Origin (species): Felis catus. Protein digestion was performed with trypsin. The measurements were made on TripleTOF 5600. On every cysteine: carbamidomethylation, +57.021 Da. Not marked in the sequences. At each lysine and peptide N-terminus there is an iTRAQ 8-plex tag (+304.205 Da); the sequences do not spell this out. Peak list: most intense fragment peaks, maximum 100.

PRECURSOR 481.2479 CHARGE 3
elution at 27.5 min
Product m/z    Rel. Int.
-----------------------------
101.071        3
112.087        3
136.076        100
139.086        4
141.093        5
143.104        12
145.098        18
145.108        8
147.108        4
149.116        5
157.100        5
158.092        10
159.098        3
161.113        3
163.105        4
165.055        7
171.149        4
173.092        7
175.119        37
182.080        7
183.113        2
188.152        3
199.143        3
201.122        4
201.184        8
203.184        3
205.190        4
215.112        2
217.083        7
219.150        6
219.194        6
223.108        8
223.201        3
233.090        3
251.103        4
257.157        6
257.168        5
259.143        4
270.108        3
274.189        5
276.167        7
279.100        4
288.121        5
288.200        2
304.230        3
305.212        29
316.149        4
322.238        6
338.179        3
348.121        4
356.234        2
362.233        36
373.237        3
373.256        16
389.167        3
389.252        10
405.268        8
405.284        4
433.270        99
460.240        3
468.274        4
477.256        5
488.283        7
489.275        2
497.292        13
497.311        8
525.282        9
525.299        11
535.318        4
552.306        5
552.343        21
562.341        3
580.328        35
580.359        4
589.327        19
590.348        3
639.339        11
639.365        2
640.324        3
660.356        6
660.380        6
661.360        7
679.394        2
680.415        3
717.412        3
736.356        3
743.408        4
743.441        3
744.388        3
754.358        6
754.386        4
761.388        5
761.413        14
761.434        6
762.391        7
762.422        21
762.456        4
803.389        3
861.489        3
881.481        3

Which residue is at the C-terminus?
Arginine, R.

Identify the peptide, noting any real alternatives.
GYYDSYLTR (confidence 90%)

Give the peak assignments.
112.087 [immonium R-NH3], 136.076 [immonium Y], 158.092 [y1-NH3], 175.119 [y1], 259.143 [y2-NH3], 276.167 [y2], 305.212 [cleaved tag], 362.233 [b1], 389.252 [y3], 497.311 [a2], 525.299 [b2], 552.306 [y4], 639.339 [y5], 660.356 [a3], 736.356 [y6-H2O], 754.386 [y6], 803.389 [b4]
Looks chimeric with: QFVTATDVVR [z=3] - 274.189 [y2], 373.256 [y3], 488.283 [y4], 589.327 [y5], 761.413 [y7]